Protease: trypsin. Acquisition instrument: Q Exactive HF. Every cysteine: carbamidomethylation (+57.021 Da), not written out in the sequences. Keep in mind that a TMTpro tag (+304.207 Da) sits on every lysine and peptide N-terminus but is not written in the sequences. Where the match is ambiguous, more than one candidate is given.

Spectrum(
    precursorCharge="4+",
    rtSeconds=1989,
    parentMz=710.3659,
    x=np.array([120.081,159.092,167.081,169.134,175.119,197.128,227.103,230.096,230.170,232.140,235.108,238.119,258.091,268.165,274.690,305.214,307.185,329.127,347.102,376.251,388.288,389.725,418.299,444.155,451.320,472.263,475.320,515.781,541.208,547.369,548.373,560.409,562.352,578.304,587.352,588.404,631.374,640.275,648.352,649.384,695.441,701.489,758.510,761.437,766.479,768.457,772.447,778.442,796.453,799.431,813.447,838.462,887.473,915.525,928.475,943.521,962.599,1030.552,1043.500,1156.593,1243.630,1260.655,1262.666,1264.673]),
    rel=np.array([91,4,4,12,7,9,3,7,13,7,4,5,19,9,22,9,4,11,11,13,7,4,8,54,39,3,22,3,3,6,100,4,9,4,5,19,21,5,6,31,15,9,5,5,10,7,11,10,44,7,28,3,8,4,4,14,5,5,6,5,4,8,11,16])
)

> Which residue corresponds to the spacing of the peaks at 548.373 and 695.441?
The gap is 147.068, which matches phenylalanine (F), residue mass 147.068.

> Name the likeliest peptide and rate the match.
AVSSFFSGSCVPCADPVAFPK (prob. 99%)

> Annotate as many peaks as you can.
  120.081 immonium F
  169.134 int(VP-CO)
  197.128 int(VP)
  230.096 int(PC-CO)
  235.108 int(SF)
  258.091 int(PC)
  268.165 int(PVA)
  274.690 y2^2
  305.214 whole tag
  329.127 int(PCA)
  347.102 int(CAD)
  376.251 b1
  444.155 int(PCAD)
  451.320 y1
  475.320 b2
  541.208 int(PCADP)
  548.373 y2
  562.352 b3
  631.374 b4-H2O
  640.275 int(PCADPV)
  649.384 b4
  695.441 y3
  766.479 y4
  768.457 a5
  778.442 b5-H2O
  796.453 b5
  915.525 a6
  943.521 b6
  962.599 y6
  1030.552 b7
  1156.593 b9-H2O

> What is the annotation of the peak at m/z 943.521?
The peak at m/z 943.521 is assigned to b6, which represents the first 6 residues (AVSSFF), charge 1+.

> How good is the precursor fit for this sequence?
The error is -1.1 ppm relative to the theoretical m/z of 710.3667.

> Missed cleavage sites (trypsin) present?
None present.